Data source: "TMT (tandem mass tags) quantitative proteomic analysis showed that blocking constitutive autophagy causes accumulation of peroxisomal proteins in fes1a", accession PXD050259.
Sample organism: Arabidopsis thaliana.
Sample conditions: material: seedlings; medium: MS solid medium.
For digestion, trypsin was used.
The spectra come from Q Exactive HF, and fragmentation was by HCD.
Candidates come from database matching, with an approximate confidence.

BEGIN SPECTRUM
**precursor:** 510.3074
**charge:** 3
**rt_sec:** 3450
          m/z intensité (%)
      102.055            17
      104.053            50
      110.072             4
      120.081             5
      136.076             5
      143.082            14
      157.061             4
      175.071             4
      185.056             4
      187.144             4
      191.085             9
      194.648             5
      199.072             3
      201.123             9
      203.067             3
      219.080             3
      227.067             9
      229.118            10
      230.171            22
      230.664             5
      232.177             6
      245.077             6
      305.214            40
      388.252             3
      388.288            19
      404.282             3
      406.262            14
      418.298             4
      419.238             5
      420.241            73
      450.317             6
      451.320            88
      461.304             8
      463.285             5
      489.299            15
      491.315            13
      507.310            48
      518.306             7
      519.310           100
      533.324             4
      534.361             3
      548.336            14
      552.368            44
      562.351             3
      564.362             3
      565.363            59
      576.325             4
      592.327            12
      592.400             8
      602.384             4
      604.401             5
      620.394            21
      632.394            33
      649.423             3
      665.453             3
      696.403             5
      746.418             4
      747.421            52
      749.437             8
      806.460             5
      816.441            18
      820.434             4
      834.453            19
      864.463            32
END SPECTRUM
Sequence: (tmtpro)-TTIEDLTK(tmtpro) (prob. 99%)
Mods: a TMTpro tag on the N-terminus and a TMTpro tag on K8; Precursor error: -0.1 ppm; Bond coverage: 7 of 7; Measured neutral mass: 1527.900 Da; Order taken from the database: none
Fragment annotation:
451.320 → y1
507.310 → b2
552.368 → y2
305.214 → tag ion
864.463 → b5
620.394 → b3
102.055 → imm. E
489.299 → b2-H2O
406.262 → b1
592.400 → a3
749.437 → b4
602.384 → b3-H2O
665.453 → y3
534.361 → y2-H2O
Another precursor seems to contribute: (tmtpro)-DVLDSMNK(tmtpro) (3+, m/z 510.62): b2 519.310, y2 565.363, b3 632.394, y3 696.403, b4 747.421, b5 834.453